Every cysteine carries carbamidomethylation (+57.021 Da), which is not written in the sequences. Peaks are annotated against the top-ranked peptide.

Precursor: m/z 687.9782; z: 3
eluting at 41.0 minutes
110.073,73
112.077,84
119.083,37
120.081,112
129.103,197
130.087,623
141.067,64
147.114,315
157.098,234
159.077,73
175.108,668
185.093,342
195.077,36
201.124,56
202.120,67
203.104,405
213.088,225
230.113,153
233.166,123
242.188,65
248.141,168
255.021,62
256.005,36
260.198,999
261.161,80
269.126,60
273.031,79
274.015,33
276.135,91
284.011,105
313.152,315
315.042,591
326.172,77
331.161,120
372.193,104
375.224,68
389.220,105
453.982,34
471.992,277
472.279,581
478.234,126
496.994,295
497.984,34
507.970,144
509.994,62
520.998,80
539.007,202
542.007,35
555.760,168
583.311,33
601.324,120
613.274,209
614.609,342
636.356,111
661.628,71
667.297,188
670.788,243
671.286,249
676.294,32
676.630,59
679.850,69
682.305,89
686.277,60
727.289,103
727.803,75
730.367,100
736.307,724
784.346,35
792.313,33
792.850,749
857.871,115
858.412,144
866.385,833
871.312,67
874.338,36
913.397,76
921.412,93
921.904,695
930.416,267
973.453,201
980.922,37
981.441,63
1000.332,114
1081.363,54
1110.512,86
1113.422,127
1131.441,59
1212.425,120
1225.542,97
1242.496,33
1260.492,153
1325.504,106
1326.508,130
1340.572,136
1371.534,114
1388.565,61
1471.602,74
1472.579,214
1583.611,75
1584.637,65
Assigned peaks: y1 = 147.114 | y2 = 260.198 | y3 = 375.224 | y4 = 472.279 | y5 = 601.324 | y6 = 730.367 | y8 = 973.453 | y9 = 1110.512 | y9²⁺ = 555.760 | y10 = 1225.542 | y10²⁺ = 613.274 | y11 = 1340.572 | y11²⁺ = 670.788 | y12 = 1471.602 | y12²⁺ = 736.307 | y13²⁺ = 792.850 | y14²⁺ = 866.385 | y15²⁺ = 930.416 | b2 = 203.104 | b3 = 331.161 | b4 = 478.234 | y1-H2O = 129.103 | y1-NH3 = 130.087 | y2-H2O = 242.188 | y5-H2O = 583.311 | y14-NH3²⁺ = 857.871 | y15-H2O²⁺ = 921.412 | y15-NH3²⁺ = 921.904 | b2-H2O = 185.093 | b3-H2O = 313.152 | a2 = 175.108 | precursor-NH3³⁺ = 682.305 | TQ-CO internal = 202.120 | PD internal = 213.088 | TQ internal = 230.113 | FL-CO internal = 233.166 | QF-CO internal = 248.141 | FL internal = 261.161 | QF internal = 276.135 | PDL internal = 326.172 | QFL internal = 389.220 | H immonium = 110.073 | F immonium = 120.081 | y11²⁺ iso1 = 671.286
Leading candidate: TTQFLMDDHDQEEPDLK
Confidence: 99%
Mods: none | Explained intensity: 66% | Bonds covered: 14 of 16 | Neutral mass: 2060.913 Da | Order not fixed by the main ion series: D10-Q11

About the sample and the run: The sample under study is from Homo sapiens. Spectra were acquired by HCD fragmentation.